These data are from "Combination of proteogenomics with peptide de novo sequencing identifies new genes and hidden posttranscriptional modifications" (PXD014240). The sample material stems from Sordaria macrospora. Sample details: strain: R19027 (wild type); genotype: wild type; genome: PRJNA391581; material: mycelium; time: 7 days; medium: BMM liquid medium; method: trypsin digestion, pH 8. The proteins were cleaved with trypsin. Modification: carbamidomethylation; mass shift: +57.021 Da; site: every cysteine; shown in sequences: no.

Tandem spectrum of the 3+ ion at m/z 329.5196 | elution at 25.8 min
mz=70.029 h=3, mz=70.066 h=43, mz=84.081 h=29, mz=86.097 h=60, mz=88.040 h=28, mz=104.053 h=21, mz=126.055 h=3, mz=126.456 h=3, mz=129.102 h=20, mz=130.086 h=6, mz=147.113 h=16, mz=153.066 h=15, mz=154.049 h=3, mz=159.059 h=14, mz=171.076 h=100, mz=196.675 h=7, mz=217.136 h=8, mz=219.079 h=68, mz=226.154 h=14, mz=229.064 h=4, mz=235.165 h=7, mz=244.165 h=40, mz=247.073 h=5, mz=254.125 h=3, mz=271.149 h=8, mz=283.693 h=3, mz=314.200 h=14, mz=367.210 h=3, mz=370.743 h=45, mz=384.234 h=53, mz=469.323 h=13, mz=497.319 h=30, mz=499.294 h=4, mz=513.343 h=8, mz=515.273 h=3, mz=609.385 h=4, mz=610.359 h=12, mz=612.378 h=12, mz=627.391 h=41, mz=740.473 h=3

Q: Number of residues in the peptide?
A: The peptide is 8 residues long.

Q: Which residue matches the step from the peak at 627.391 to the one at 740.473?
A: The gap is 113.082, which matches leucine or isoleucine (L/I), residue mass 113.084.

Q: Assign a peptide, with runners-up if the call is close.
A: DMLNRIPK (near certain, 99%)

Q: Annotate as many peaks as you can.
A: {"219.079": "a2+", "86.097": "imm L/I", "384.234": "LNR internal", "370.743": "y6++", "70.066": "imm P", "627.391": "y5+", "244.165": "y2+", "497.319": "LNRI internal", "84.081": "imm K-NH3", "88.040": "a1+", "104.053": "imm M", "129.102": "y1-H2O+", "147.113": "y1+", "226.154": "y2-H2O+", "314.200": "y5++", "610.359": "y5-NH3+", "513.343": "y4+", "271.149": "NR internal", "130.086": "y1-NH3+", "247.073": "b2+", "229.064": "b2-H2O+", "740.473": "y6+", "515.273": "MLNR internal"}

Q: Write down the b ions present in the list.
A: b2.

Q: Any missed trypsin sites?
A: 1, C-terminal to R5.

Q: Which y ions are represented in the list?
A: y1, y2, y4, y5 and y6.